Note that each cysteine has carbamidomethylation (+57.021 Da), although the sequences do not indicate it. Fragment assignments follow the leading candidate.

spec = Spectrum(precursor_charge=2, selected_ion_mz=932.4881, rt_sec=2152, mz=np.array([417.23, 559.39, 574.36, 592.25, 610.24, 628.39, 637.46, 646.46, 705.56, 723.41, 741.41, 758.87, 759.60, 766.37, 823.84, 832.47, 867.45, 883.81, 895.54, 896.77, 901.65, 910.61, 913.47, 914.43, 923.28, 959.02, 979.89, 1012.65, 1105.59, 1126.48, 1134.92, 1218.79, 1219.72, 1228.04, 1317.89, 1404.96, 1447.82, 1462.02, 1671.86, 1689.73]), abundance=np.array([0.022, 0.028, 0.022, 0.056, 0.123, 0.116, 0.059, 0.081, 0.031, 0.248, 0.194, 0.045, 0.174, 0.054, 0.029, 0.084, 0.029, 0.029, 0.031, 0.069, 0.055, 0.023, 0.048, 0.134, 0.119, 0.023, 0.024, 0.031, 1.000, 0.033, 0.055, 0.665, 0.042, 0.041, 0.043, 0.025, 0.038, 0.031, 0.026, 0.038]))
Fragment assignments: 417.23 -> y3 | 637.46 -> y5 | 766.37 -> y6 | 895.54 -> y7 | 1105.59 -> y9 | 1218.79 -> y10 | 610.24 -> y10²⁺ | 1317.89 -> y11 | 1404.96 -> y12 | 1462.02 -> y13 | 646.46 -> b7 | 759.60 -> b8 | 1447.82 -> b14 | 628.39 -> b7-H2O | 741.41 -> b8-H2O | 1671.86 -> b16-H2O | 923.28 -> p-H2O²⁺ | 1219.72 -> y10 13C
Candidate peptides:
  TITSGSVLPLEEGYELR | 70%
  TVTTGSVLPLEEGYELR | 20%

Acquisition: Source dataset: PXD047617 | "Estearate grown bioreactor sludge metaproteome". Sample conditions: organism: bioreactor sludge metagenome; material: anaerobic bioreactor sludge; extract: SDS-PAGE gel fraction, trypsin digest; method: nanoLC-MS/MS, LTQ-Orbitrap. Protease for the digest: trypsin. Fragmentation method: CID. Expect fragment mass errors of up to 0.5 m/z.